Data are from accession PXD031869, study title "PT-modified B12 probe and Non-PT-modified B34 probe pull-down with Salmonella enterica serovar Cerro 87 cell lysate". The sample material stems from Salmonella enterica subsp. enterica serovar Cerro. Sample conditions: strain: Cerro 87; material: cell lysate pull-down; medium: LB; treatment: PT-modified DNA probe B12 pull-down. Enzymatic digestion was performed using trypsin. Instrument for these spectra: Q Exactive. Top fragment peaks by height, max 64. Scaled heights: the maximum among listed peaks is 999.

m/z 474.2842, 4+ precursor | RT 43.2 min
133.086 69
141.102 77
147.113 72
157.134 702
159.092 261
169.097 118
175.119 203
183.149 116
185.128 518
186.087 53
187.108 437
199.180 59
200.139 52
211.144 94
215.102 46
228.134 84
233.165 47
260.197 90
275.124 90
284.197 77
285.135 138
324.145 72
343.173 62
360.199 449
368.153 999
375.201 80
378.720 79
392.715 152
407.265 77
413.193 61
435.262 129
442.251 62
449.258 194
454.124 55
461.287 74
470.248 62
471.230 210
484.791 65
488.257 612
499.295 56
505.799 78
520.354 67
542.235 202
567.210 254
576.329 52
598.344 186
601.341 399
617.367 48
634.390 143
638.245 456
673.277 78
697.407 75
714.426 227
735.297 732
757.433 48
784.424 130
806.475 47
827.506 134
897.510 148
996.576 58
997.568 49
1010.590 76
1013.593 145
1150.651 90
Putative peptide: AIVPLIHHWLIIQGQR
Confidence: 99%
Also possible: none
Mods: none | Formula: C90H144N26O19 | Explained intensity: 42% | Backbone bonds with an ion: 10 of 15 | Observed mass: 1893.108 Da
Identified fragments: 157.134 -> a2 | 488.257 -> y4 | 185.128 -> b2 | 360.199 -> y3 | 601.341 -> y5 | 159.092 -> Imm-W | 714.426 -> y6 | 471.230 -> y4-17 | 175.119 -> y1 | 598.344 -> internal PLIHH | 1013.593 -> y8 | 827.506 -> y7 | 784.424 -> internal PLIHHW | 1150.651 -> y9 | 284.197 -> b3 | 461.287 -> internal PLIH | 343.173 -> y3-17 | 470.248 -> y4-18